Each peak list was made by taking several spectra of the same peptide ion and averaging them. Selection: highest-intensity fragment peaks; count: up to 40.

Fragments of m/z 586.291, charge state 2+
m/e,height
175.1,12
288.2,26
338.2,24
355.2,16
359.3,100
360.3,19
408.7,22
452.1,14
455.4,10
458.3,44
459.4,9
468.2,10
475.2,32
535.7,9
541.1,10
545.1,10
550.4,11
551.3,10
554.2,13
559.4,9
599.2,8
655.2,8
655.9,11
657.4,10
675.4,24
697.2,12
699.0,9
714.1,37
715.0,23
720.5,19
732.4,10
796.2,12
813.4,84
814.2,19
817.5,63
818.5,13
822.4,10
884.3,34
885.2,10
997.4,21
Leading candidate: E(pyro)NEPFDVALR 99%
Cleavages seen: 7 of 9
Source protein: Small ribosomal subunit protein bS21 (rpsU, P68679)
Taxon: Escherichia coli
Identified fragments: 175.1: y1 | 288.2: y2 | 359.3: y3 | 458.3: y4 | 720.5: y6 | 817.5: y7 | 355.2: b3 | 452.1: b4 | 599.2: b5 | 714.1: b6 | 813.4: b7 | 884.3: b8 | 997.4: b9 | 338.2: b3-NH3 | 697.2: b6-NH3 | 796.2: b7-NH3 | 360.3: y3 iso1 | 459.4: y4 iso1 | 715.0: b6 iso1 | 818.5: y7 iso1 | 885.2: b8 iso1

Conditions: Taxon: Escherichia coli. Fragmentation was carried out by CID. Expect fragment mass errors of up to 0.5 m/z.